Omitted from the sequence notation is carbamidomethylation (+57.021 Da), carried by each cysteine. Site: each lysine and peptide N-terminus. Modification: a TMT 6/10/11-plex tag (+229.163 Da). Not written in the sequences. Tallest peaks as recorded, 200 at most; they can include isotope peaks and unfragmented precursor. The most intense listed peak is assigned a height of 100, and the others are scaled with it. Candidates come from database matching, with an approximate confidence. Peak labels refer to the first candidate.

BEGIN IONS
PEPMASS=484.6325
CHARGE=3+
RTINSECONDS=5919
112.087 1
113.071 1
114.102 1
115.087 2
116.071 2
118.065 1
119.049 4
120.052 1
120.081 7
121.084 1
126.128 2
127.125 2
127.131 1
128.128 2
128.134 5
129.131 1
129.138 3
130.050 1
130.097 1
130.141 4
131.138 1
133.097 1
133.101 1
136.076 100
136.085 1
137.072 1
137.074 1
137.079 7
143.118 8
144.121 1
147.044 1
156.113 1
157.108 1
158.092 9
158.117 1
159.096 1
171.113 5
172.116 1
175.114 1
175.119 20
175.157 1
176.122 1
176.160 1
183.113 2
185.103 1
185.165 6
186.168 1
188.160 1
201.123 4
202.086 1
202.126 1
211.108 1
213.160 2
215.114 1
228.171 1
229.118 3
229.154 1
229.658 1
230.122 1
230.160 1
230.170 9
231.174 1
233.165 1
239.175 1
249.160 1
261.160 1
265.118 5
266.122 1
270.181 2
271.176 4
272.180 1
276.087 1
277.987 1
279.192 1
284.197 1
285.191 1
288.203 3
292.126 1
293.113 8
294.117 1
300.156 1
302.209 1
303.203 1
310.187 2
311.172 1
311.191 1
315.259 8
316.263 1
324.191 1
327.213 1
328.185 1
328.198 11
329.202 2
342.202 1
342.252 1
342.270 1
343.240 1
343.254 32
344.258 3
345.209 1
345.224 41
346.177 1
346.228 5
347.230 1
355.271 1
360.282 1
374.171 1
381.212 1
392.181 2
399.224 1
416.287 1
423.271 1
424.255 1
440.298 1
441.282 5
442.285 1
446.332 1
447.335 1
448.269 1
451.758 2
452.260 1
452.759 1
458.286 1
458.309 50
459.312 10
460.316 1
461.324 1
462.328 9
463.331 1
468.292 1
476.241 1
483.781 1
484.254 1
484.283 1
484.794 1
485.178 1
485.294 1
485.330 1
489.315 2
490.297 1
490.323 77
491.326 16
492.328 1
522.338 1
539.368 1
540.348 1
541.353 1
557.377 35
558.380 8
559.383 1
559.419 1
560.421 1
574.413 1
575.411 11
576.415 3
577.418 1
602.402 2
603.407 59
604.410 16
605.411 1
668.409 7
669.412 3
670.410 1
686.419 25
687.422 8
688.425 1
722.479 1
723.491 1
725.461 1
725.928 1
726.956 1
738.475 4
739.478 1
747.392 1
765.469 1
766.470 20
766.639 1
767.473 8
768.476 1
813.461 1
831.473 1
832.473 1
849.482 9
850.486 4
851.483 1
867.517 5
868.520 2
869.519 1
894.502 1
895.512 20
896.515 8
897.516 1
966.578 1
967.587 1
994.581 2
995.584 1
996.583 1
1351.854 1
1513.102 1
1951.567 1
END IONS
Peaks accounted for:
y1 175.119
y2 288.203
y3 345.224
y4 458.309
y4++ 229.658
y5 557.377
y5++ 279.192
y6 686.419
y7 849.482
b1 343.254
b2 490.323
b3 603.407
b4 766.470
b5 895.512
b6 994.581
y1-H2O 157.108
y1-NH3 158.092
y2-NH3 271.176
y3-H2O 327.213
y3-NH3 328.198
y4-H2O 440.298
y4-NH3 441.282
y5-NH3 540.348
y6-H2O 668.409
y7-H2O 831.473
a1 315.259
a2 462.328
a3 575.411
a4 738.475
a5 867.517
a6 966.578
internal IG-CO 143.118
internal IG 171.113
internal VI-CO 185.165
internal EV-CO 201.123
internal EV-H2O 211.108
internal VI 213.160
internal EV 229.118
internal FI-CO 233.165
internal FI 261.160
internal YE-CO 265.118
internal VIG 270.181
internal IGL 284.197
internal YE 293.113
internal EVI-H2O 324.191
internal EVI 342.202
internal YEV-H2O 374.171
internal YEV 392.181
internal EVIG 399.224
immonium R-NH3 112.087
immonium F 120.081
immonium Y 136.076
whole tag 230.170
reporter ion 126.128
reporter ion 127.125
reporter ion 127.131
reporter ion 128.128
reporter ion 128.134
reporter ion 129.131
reporter ion 129.138
reporter ion 130.141
reporter ion 131.138
immonium F isotope 121.084
internal IG-CO isotope 144.121
y1-NH3 isotope 159.096
internal IG isotope 172.116
y1 isotope 176.122
internal VI-CO isotope 186.168
internal EV-CO isotope 202.126
internal EV isotope 230.122
y4++ isotope 230.160
whole tag isotope 231.174
internal YE-CO isotope 266.122
y2-NH3 isotope 272.180
internal YE isotope 294.117
a1 isotope 316.263
y3-NH3 isotope 329.202
b1 isotope 344.258
y3 isotope 346.228
y3 2nd isotope 347.230
y4-NH3 isotope 442.285
y4 isotope 459.312
y4 2nd isotope 460.316
y4 3rd isotope 461.324
a2 isotope 463.331
b2 isotope 491.326
b2 2nd isotope 492.328
y5-NH3 isotope 541.353
y5 isotope 558.380
y5 2nd isotope 559.383
a3 isotope 576.415
a3 2nd isotope 577.418
b3 isotope 604.410
b3 2nd isotope 605.411
y6-H2O isotope 669.412
y6-H2O 2nd isotope 670.410
y6 isotope 687.422
y6 2nd isotope 688.425
a4 isotope 739.478
b4 isotope 767.473
b4 2nd isotope 768.476
y7-H2O isotope 832.473
y7 isotope 850.486
y7 2nd isotope 851.483
a5 isotope 868.520
a5 2nd isotope 869.519
b5 isotope 896.515
b5 2nd isotope 897.516
a6 isotope 967.587
b6 isotope 995.584
b6 2nd isotope 996.583
Top hit: LFIYEVIGLR
Estimated confidence: 99%
Modified residues: only the fixed ones | Formula: C68[13C]4H115N14[15N]O16 | Calculated mass: 1450.8751 Da | Precursor mass error: +0.4 ppm | Explained intensity: 92% | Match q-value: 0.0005 | Taxon: Synechococcus elongatus | Observed mass: 1450.876 Da | Order not shown by the fragments: none

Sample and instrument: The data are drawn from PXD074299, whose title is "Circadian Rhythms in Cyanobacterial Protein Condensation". Sampled organism(s): Synechococcus elongatus PCC 7942 = FACHB-805. Sample conditions: strain: PCC 7942; time: dusk; extract: insoluble pellet fraction. Enzyme: trypsin. Tandem mass spectra were obtained on Orbitrap Fusion Lumos by means of HCD fragmentation.